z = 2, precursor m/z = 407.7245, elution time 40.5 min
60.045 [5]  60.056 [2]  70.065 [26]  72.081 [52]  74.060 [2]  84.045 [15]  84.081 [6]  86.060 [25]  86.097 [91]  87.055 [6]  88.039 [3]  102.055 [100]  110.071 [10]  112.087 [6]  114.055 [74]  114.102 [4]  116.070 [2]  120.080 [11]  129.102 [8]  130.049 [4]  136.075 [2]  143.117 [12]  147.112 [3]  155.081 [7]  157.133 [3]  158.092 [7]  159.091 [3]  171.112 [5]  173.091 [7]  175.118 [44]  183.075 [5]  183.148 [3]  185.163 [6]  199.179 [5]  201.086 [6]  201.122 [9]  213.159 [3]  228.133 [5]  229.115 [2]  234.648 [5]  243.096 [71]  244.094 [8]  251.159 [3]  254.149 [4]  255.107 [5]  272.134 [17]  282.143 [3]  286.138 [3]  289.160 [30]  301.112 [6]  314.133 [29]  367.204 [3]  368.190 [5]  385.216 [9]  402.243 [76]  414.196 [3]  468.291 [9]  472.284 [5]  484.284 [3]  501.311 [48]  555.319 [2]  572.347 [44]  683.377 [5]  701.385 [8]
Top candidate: (+42.01)-AEAVLNR
Confidence: 99%
Mods: acetylation on the N-terminus; Precursor error: -0.0 ppm; Matched intensity: 82%; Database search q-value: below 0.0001; Protein: Prohibitin (PTTT1_LOCUS23297, A0A8J9S9C4); Position in protein: 2-8; Taxon: Phaeodactylum tricornutum; Precursor neutral mass: 813.434 Da; Order not fixed by the main ion series: none
Identified fragments: y1 175.118, y2 289.160, y3 402.243, y4 501.311, y4^2 251.159, y5 572.347, y6 701.385, b1 114.055, b2 243.096, b3 314.133, y1-NH3 158.092, y2-NH3 272.134, y3-NH3 385.216, y4-NH3 484.284, y5-NH3 555.319, y6-H2O 683.377, a1 86.060, a3 286.138, AV-CO internal 143.117, AV internal 171.112, EA-CO internal 173.091, EA-H2O internal 183.075, VL-CO internal 185.163, EA internal 201.086, VL internal 213.159, LN internal 228.133, Imm-V 72.081, Imm-E-H2O 84.045, Imm-L/I 86.097, Imm-N 87.055, Imm-E 102.055, Imm-R-NH3 112.087

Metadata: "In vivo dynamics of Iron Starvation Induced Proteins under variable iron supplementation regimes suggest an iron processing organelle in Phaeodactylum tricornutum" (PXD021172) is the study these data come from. Sample from Phaeodactylum tricornutum. Sample conditions: material: cells. Protein digestion was performed with trypsin. Acquired on Q Exactive Plus.